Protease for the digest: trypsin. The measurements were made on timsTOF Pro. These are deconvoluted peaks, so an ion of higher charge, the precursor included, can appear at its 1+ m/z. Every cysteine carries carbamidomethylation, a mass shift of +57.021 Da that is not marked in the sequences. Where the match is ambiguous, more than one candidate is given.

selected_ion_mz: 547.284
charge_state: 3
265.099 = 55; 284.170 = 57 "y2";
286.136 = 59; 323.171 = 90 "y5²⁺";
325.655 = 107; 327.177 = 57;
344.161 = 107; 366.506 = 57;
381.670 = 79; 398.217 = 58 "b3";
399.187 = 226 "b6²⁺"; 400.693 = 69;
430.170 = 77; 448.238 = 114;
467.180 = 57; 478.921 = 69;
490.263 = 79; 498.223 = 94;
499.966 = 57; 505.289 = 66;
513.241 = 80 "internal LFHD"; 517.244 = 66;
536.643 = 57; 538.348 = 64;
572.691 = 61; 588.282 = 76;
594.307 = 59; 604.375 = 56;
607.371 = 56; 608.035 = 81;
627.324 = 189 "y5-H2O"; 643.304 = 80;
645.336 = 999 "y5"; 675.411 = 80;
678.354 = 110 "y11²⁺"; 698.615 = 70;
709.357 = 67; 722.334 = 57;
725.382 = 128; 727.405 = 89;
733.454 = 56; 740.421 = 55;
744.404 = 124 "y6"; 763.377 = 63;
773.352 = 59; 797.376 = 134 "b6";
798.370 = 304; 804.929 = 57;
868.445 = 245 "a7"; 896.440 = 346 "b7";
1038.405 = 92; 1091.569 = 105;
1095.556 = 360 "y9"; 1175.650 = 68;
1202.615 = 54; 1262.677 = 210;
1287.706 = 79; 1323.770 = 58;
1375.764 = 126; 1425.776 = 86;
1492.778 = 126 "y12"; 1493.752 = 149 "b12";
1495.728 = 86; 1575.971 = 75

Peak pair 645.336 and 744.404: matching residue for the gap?
The gap equals 99.068 and corresponds to valine (V), which has a residue mass of 99.068.

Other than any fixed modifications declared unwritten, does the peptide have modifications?
No.

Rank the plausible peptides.
1) FHLFHDVVPTYHK	99%

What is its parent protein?
Centromere/kinetochore protein zw10 homolog (Zw10, O54692), residues 516 to 528.

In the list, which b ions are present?
b3, b6, b7 and b12.

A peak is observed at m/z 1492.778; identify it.
m/z 1492.778 is y12: the last 12 residues (HLFHDVVPTYHK), charge 1+.

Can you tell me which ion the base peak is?
The peak at m/z 645.336 comes from y5, that is, the last 5 residues (PTYHK), charge 1+.